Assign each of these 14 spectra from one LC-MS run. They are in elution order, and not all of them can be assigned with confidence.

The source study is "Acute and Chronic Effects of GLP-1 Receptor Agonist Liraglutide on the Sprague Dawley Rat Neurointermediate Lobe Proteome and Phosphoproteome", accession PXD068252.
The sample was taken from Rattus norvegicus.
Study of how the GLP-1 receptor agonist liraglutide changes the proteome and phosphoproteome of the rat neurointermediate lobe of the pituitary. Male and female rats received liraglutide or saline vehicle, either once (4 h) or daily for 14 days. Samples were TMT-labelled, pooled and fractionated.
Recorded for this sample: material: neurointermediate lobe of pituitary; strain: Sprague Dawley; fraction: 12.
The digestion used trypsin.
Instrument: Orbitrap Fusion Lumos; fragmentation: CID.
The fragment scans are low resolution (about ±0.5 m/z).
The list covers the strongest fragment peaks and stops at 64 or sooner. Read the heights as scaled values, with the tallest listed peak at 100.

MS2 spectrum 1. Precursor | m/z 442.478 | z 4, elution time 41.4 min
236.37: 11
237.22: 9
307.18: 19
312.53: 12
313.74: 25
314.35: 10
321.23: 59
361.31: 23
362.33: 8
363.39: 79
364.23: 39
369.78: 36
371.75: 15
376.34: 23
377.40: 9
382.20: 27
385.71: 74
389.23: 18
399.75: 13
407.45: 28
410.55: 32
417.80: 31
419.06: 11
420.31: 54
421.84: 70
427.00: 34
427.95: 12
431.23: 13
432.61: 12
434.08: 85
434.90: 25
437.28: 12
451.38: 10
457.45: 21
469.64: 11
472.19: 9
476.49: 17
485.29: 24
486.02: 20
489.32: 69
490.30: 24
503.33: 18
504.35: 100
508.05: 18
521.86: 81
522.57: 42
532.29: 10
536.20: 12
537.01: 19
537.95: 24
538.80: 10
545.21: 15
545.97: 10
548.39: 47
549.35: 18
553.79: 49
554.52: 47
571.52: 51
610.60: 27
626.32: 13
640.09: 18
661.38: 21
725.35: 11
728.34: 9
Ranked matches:
1. [TMTpro]-N[Deamidated]QLHDEVHQWR [0.95]
Annotated peaks:
- y2, 361.31
- y5++, 363.39
- y8+++, 369.78
- b1, 420.31
- b5++, 457.45
- y7++, 485.29
- y3, 489.32
- y3 isotope, 490.30
- b6++, 521.86
- b2, 548.39
- b2 isotope, 549.35
- y8++, 553.79
- b7++, 571.52
- y9++, 610.60
- y4, 626.32
- b8++, 640.09
- b3, 661.38
- y5, 725.35

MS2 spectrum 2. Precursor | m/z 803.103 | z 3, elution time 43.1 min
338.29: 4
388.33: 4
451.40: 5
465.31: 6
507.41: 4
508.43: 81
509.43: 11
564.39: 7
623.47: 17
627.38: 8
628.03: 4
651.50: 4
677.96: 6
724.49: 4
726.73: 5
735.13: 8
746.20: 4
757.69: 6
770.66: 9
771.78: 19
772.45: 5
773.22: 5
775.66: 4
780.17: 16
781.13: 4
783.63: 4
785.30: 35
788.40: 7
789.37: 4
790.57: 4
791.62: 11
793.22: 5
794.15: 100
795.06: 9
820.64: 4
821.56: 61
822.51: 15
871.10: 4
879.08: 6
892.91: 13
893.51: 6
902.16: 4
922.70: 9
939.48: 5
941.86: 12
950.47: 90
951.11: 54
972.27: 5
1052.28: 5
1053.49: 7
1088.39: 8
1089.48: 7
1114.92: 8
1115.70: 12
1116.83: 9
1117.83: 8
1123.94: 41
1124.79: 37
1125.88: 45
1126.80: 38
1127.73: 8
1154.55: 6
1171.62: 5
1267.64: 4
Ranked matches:
1. [TMTpro]-C[Carbamidomethyl]VSC[Carbamidomethyl]QNTK[TMTpro]PTN[Deamidated]GK[TMTpro] [0.99]
Annotated peaks:
- y1, 451.40
- b1, 465.31
- y2, 508.43
- y2 isotope, 509.43
- b2, 564.39
- y3, 623.47
- y6++, 627.38
- b3, 651.50
- y7++, 677.96
- y4, 724.49
- y8++, 735.13
- b8++, 794.15
- y5, 821.56
- y5 isotope, 822.51
- y10++, 879.08
- b10++, 892.91
- y11++, 922.70
- b5, 939.48
- b11++, 950.47
- y12++, 972.27
- b6, 1053.49
- b7, 1154.55

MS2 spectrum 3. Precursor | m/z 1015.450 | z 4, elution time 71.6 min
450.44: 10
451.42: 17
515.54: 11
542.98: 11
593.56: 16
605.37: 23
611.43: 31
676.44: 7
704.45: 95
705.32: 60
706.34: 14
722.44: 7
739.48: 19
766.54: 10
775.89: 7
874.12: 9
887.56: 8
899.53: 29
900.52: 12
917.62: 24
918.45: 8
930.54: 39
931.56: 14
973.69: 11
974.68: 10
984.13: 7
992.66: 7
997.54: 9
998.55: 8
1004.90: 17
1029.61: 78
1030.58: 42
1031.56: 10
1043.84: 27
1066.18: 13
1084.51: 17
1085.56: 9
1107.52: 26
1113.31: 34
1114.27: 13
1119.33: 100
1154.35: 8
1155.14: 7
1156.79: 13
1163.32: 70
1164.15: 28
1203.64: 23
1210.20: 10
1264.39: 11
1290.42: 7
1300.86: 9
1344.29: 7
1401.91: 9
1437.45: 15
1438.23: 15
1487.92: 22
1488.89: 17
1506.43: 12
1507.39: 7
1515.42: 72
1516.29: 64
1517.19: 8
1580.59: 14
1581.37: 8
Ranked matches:
1. [TMTpro]-DGQVPEVPGC[Carbamidomethyl]DC[Carbamidomethyl]DPHGSISSQC[Carbamidomethyl]DATGQC[Carbamidomethyl]QC[Carbamidomethyl]K[TMTpro] via the M+1 peak [0.98]
Annotated peaks:
- y4++, 450.44
- y1, 451.42
- y6++, 542.98
- y7++, 593.56
- b3, 605.37
- y2, 611.43
- a4, 676.44
- b4, 704.45
- y3-NH3, 722.44
- y3, 739.48
- y10++, 766.54
- y18+++, 775.89
- y12++, 874.12
- y4, 899.53
- y4 isotope, 900.52
- y13++, 917.62
- b6, 930.54
- b6 isotope, 931.56
- b7, 1029.61
- b7 isotope, 1030.58
- y25+++, 1043.84
- y6, 1084.51
- y6 isotope, 1085.56
- b18++, 1113.31
- b19++, 1156.79
- y18++, 1163.32
- b21++, 1264.39
- y20++, 1300.86
- b22++, 1344.29
- b23++, 1401.91
- b24++, 1437.45
- y22++, 1438.23
- b25++, 1487.92
- y24++, 1515.42
- b27++, 1580.59

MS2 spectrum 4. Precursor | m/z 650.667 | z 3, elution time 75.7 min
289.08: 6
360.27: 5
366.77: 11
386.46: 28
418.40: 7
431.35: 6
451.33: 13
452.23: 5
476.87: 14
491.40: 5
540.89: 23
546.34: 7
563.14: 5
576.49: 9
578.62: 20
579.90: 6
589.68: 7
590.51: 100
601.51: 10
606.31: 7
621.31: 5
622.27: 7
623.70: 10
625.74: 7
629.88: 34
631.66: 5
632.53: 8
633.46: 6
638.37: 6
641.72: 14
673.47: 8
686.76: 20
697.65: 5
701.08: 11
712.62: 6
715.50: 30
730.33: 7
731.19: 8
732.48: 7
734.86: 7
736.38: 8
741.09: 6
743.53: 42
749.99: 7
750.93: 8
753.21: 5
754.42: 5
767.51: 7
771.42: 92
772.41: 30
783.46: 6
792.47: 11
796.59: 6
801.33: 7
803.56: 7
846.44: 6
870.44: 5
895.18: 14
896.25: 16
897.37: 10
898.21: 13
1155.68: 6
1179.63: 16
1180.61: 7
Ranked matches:
1. [TMTpro]-ITC[Carbamidomethyl]LC[Carbamidomethyl]QVPQN[Deamidated]AANR [0.95]
Annotated peaks:
- y2, 289.08
- y3, 360.27
- y7++, 386.46
- b1, 418.40
- y4, 431.35
- b5++, 476.87
- b6++, 540.89
- y5, 546.34
- y10++, 579.90
- b7++, 590.51
- b8-H2O++, 629.88
- y7, 771.42
- y7 isotope, 772.41
- b4, 792.47
- y8, 870.44
- b7, 1179.63
- b7 isotope, 1180.61

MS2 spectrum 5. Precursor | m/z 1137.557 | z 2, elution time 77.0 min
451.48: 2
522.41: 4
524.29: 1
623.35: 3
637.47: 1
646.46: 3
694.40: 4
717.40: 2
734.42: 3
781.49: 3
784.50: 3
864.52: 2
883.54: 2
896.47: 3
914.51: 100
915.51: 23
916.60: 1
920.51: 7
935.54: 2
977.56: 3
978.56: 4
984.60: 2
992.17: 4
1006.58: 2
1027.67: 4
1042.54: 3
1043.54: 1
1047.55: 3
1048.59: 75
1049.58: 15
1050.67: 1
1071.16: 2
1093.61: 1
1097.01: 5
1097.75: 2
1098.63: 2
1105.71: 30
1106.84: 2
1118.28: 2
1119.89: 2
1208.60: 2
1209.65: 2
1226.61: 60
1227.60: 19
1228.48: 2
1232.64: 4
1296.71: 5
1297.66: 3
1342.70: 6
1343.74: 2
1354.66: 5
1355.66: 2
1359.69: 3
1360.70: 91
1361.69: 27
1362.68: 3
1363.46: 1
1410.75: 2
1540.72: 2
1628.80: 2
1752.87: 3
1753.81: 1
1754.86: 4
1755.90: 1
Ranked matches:
1. [TMTpro]-AETGAGEGAPSQPPTVEVASD [0.90]
Annotated peaks:
- b5, 734.42
- y9-H2O, 896.47
- y9, 914.51
- y9 isotope, 915.51
- b7, 920.51
- b8, 977.56
- y10, 1042.54
- y10 isotope, 1043.54
- b9, 1048.59
- b9 isotope, 1049.58
- y12-H2O, 1208.60
- y12, 1226.61
- y12 isotope, 1227.60
- b11, 1232.64
- b12-H2O, 1342.70
- y14, 1354.66
- y14 isotope, 1355.66
- b12, 1360.70
- b12 isotope, 1361.69
- y16, 1540.72
- y19-NH3, 1752.87
- y19-NH3 isotope, 1753.81
- b16, 1754.86
- b16 isotope, 1755.90

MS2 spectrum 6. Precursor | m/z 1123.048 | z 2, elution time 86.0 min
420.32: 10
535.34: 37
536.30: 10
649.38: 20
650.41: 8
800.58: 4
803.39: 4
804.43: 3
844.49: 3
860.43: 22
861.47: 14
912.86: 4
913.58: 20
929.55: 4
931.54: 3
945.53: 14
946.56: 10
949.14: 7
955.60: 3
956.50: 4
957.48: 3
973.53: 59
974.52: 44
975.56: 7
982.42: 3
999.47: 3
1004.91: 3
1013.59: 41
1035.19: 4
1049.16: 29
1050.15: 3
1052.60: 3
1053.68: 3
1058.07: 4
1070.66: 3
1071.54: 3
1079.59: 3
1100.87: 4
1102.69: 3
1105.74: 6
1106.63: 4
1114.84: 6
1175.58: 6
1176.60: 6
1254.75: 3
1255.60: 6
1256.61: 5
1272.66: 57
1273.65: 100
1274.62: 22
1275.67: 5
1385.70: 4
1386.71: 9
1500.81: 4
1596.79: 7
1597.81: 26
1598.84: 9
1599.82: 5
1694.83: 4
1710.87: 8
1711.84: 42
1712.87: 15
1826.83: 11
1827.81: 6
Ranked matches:
1. [TMTpro]-DDNPNLPPFQRPEAEAM [0.99]
Annotated peaks:
- b1, 420.32
- b2, 535.34
- b2 isotope, 536.30
- b3, 649.38
- b3 isotope, 650.41
- y7, 803.39
- b5, 860.43
- b5 isotope, 861.47
- y16++, 913.58
- y8, 931.54
- a6, 945.53
- b6-H2O, 955.60
- b6-NH3, 956.50
- b6-NH3 isotope, 957.48
- b6, 973.53
- b6 isotope, 974.52
- b7-H2O, 1052.60
- b7, 1070.66
- y10, 1175.58
- y11-H2O, 1254.75
- y11-NH3, 1255.60
- y11-NH3 isotope, 1256.61
- y11, 1272.66
- y12, 1385.70
- y14, 1596.79
- y15, 1710.87

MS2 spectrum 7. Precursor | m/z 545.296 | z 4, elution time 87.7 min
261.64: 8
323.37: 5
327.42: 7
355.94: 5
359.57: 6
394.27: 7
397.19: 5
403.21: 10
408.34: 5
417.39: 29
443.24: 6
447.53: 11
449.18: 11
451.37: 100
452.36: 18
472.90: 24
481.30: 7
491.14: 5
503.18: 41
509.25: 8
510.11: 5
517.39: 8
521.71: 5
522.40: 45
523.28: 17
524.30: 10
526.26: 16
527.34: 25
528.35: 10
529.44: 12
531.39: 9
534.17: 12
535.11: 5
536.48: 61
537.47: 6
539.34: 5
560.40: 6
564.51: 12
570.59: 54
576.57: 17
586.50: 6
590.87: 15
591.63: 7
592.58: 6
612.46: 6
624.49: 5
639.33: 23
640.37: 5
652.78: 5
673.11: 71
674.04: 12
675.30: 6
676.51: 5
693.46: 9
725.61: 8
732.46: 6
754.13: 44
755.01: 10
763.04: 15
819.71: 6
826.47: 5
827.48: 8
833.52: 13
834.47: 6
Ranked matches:
1. [TMTpro]-AALDGTP[Oxidation]GMIGYGMAK[TMTpro] via the M+1 peak [0.65]
2. [TMTpro]-AALDGTPGM[Oxidation]IGYGMAK[TMTpro] via the M+1 peak [0.35]
Annotated peaks for the first candidate:
- b2, 447.53
- y1, 451.37
- y1 isotope, 452.36
- y2, 522.40
- y2 isotope, 523.28
- b3, 560.40
- b10++, 624.49
- y10++, 673.11
- b4, 675.30
- y4-NH3, 693.46
- b5, 732.46
- b13-H2O++, 754.13
- b13++, 763.04
- b6, 833.52
- b6 isotope, 834.47

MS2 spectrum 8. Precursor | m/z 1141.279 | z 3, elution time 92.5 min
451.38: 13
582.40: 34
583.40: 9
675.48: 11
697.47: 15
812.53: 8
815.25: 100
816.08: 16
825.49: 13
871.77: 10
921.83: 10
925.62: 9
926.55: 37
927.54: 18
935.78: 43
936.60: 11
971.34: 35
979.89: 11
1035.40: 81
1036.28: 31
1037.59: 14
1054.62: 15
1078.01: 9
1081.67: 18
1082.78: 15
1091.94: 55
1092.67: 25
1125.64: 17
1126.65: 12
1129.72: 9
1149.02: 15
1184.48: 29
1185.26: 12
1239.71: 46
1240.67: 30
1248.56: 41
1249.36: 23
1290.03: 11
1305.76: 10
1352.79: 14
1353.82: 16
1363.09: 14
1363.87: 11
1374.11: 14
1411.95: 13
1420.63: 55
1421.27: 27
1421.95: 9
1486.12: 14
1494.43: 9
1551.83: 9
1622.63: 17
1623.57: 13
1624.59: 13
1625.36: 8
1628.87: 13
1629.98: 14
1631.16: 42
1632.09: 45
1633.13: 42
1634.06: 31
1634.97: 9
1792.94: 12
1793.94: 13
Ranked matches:
1. [TMTpro]-LQEHLRPYATDLQ[Deamidated]AQINAQTQDMK[TMTpro] [0.50]
2. [TMTpro]-LQEHLR[Deamidated]PYATDLQAQINAQTQDMK[TMTpro] [0.15]
3. [TMTpro]-LQEHLRPYATDLQAQIN[Deamidated]AQTQDMK[TMTpro] [0.15]
4. [TMTpro]-LQEHLRPYATDLQAQ[Deamidated]INAQTQDMK[TMTpro] [0.05]
Annotated peaks for the first candidate:
- y1, 451.38
- y2, 582.40
- y2 isotope, 583.40
- b3, 675.48
- y3, 697.47
- b4, 812.53
- b11++, 815.25
- y4, 825.49
- b12++, 871.77
- b5, 925.62
- y5, 926.55
- y5 isotope, 927.54
- b13++, 935.78
- b14++, 971.34
- b15++, 1035.40
- y6-NH3, 1037.59
- y6, 1054.62
- b6, 1081.67
- b6 isotope, 1082.78
- b16++, 1091.94
- y7, 1125.64
- y7 isotope, 1126.65
- b17++, 1149.02
- y8, 1239.71
- y8 isotope, 1240.67
- b19++, 1248.56
- y20++, 1305.76
- y9, 1352.79
- y21++, 1374.11
- b22-H2O++, 1411.95
- b22++, 1420.63
- y11, 1551.83
- b11, 1628.87
- b11 isotope, 1629.98

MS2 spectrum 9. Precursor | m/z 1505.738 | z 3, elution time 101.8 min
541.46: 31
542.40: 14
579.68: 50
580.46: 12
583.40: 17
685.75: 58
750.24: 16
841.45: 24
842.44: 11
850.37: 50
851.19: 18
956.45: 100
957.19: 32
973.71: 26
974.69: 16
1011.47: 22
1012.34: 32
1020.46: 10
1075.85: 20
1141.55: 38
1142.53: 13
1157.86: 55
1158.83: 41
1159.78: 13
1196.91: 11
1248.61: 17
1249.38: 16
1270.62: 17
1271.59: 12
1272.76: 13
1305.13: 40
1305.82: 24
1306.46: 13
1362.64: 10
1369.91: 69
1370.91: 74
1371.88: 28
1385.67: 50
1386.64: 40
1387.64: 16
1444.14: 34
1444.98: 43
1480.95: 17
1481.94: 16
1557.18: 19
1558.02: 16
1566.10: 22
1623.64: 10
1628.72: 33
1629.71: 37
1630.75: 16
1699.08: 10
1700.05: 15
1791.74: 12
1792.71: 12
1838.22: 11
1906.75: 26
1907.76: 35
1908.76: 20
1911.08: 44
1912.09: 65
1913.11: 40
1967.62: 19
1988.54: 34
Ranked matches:
1. [TMTpro]-YDEEGGGEEDQDYDLSQLQQ[Deamidated]PDTVEPDAIK[TMTpro]PVGIR [0.45]
2. [TMTpro]-YDEEGGGEEDQDYDLSQLQ[Deamidated]QPDTVEPDAIK[TMTpro]PVGIR [0.15]
3. [TMTpro]-YDEEGGGEEDQDYDLSQ[Deamidated]LQQPDTVEPDAIK[TMTpro]PVGIR [0.10]
4. [TMTpro]-YDEEGGGEEDQDYDLSQLQQPDTVEPDAIK[TMTpro]PVGIR via the M+1 peak [0.10]
Annotated peaks for the first candidate:
- y5, 541.46
- y5 isotope, 542.40
- y8++, 579.68
- b2, 583.40
- y10++, 685.75
- y11++, 750.24
- b4, 841.45
- b4 isotope, 842.44
- y6, 973.71
- y6 isotope, 974.69
- y17-H2O++, 1075.85
- b8, 1141.55
- b8 isotope, 1142.53
- y8, 1157.86
- y8 isotope, 1158.83
- y20++, 1248.61
- b9, 1270.62
- b9 isotope, 1271.59
- y9, 1272.76
- y21++, 1305.13
- y22++, 1362.64
- y10, 1369.91
- y10 isotope, 1370.91
- b10, 1385.67
- b10 isotope, 1386.64
- y23++, 1444.14
- y11-H2O, 1480.95
- y25++, 1566.10
- y26++, 1623.64
- b12, 1628.72
- b12 isotope, 1629.71
- y13, 1699.08
- b13, 1791.74
- b13 isotope, 1792.71
- y31++, 1838.22
- b14, 1906.75
- b14 isotope, 1907.76
- y15, 1911.08

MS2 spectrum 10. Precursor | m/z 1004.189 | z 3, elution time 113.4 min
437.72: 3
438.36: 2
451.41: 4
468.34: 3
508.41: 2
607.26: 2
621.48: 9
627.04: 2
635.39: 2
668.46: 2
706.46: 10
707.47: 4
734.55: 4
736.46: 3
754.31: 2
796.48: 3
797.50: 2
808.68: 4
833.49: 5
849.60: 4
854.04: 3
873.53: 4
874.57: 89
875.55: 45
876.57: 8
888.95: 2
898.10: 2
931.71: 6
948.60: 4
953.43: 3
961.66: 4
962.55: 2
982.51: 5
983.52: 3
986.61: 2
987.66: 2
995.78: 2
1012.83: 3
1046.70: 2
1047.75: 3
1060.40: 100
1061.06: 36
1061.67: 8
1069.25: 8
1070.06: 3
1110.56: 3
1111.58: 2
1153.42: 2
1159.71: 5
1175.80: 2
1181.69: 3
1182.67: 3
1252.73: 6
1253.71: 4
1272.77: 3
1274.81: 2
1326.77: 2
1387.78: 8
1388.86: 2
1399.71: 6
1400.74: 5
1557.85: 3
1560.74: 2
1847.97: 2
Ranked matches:
1. [TMTpro]-YSIQN[Deamidated]AQAAFC[Carbamidomethyl]FSETIPAPTGK[TMTpro] [0.85]
2. [TMTpro]-YSIQ[Deamidated]NAQAAFC[Carbamidomethyl]FSETIPAPTGK[TMTpro] [0.10]
Annotated peaks for the first candidate:
- y1, 451.41
- b1, 468.34
- y2, 508.41
- b3, 668.46
- y4, 706.46
- y4 isotope, 707.47
- b4, 796.48
- b12++, 854.04
- y6, 874.57
- y6 isotope, 875.55
- b6, 982.51
- b6 isotope, 983.52
- y7, 987.66
- b16-H2O++, 1060.40
- b16++, 1069.25
- b7, 1110.56
- b7 isotope, 1111.58
- b8, 1181.69
- b8 isotope, 1182.67
- b9, 1252.73
- b9 isotope, 1253.71
- b10, 1399.71
- b10 isotope, 1400.74

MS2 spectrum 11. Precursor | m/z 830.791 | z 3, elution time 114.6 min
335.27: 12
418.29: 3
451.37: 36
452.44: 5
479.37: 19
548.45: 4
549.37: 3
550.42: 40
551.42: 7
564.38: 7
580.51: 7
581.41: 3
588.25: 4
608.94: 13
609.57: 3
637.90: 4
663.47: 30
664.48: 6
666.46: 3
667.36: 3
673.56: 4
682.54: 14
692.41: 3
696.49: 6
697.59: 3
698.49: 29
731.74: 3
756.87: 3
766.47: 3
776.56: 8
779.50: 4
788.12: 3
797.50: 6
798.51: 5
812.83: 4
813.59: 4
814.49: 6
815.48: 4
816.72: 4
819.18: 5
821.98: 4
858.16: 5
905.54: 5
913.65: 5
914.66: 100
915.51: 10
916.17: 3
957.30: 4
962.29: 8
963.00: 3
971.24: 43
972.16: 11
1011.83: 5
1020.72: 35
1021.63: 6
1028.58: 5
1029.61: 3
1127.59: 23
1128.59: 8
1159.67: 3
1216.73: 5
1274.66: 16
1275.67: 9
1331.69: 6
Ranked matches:
1. [TMTpro]-LYN[Deamidated]TC[Carbamidomethyl]AVFGPDGNLLVK[TMTpro] [0.98]
Annotated peaks:
- b1, 418.29
- y1, 451.37
- y1 isotope, 452.44
- b5++, 479.37
- y2, 550.42
- y2 isotope, 551.42
- y8++, 580.51
- y9++, 608.94
- b8++, 637.90
- y3, 663.47
- y3 isotope, 664.48
- b9++, 666.46
- y10++, 682.54
- b3, 696.49
- b3 isotope, 697.59
- y4, 776.56
- b4-H2O, 779.50
- b4, 797.50
- b14++, 914.66
- b15++, 971.24
- b16++, 1020.72
- b7, 1127.59
- b7 isotope, 1128.59
- y8, 1159.67
- y9, 1216.73
- b8, 1274.66
- b8 isotope, 1275.67
- b9, 1331.69

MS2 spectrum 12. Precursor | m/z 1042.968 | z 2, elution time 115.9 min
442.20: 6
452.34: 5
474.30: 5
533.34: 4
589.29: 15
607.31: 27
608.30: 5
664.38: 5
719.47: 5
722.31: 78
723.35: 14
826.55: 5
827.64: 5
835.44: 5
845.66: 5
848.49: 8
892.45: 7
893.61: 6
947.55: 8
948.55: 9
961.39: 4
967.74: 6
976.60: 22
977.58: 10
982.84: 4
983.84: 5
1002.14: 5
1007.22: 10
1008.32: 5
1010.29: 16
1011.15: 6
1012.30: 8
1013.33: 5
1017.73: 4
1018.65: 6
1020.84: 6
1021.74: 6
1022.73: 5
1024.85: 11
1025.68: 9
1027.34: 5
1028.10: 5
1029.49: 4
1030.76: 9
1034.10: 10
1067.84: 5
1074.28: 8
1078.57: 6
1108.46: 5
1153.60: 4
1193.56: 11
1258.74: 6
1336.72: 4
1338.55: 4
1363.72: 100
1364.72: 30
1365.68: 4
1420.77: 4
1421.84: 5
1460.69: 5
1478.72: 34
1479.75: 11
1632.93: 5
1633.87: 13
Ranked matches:
1. [TMTpro]-EVWEETDGLDPNDFD [0.99]
Annotated peaks:
- b2, 533.34
- y5-H2O, 589.29
- y5, 607.31
- y5 isotope, 608.30
- b3, 719.47
- y6, 722.31
- y6 isotope, 723.35
- y7, 835.44
- b4, 848.49
- y8, 892.45
- b5, 977.58
- prec-H2O++, 1034.10
- b6, 1078.57
- y10, 1108.46
- b7, 1193.56
- b9, 1363.72
- b9 isotope, 1364.72
- b10-H2O, 1460.69
- b10, 1478.72
- b10 isotope, 1479.75

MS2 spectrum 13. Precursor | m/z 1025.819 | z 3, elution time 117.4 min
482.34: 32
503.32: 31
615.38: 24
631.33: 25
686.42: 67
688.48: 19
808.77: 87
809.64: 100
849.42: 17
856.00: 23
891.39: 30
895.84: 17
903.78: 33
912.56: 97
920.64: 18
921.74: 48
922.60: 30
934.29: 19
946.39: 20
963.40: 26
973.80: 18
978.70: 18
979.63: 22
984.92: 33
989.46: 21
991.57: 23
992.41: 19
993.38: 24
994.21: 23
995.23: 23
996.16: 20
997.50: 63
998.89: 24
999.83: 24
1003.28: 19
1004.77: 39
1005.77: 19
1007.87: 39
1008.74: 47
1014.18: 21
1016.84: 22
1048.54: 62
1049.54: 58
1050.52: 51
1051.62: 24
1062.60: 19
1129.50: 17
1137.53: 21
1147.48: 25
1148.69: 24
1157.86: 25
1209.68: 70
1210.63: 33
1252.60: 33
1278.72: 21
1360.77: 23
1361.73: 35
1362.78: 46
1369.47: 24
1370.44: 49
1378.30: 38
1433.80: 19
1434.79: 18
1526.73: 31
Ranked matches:
1. [TMTpro]-LLEDGDDFSLN[Deamidated]DALDSSNSMQTVQR [0.80]
Annotated peaks:
- y8++, 482.34
- y4, 503.32
- y5, 631.33
- y7, 849.42
- b13++, 856.00
- b14++, 912.56
- y17++, 934.29
- y8-NH3, 946.39
- y8, 963.40
- b16-H2O++, 1004.77
- y18++, 1007.87
- b7, 1062.60
- y10, 1137.53
- b19++, 1157.86
- b8, 1209.68
- b8 isotope, 1210.63
- y11, 1252.60
- b23-H2O++, 1378.30

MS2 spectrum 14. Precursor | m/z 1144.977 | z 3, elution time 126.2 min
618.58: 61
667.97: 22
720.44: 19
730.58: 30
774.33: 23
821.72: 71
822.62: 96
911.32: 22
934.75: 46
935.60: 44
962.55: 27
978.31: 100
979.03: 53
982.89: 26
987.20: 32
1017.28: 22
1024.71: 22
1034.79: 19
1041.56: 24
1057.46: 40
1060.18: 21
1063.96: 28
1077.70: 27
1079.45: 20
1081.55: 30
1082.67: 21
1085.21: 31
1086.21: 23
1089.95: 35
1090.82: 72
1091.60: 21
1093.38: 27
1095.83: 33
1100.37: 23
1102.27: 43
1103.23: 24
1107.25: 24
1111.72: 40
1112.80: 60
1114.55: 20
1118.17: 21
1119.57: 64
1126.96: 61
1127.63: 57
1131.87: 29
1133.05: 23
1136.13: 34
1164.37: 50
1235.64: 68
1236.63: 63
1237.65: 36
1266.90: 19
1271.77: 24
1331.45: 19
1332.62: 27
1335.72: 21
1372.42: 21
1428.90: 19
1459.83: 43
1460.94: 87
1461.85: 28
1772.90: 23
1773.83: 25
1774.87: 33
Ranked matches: no confident match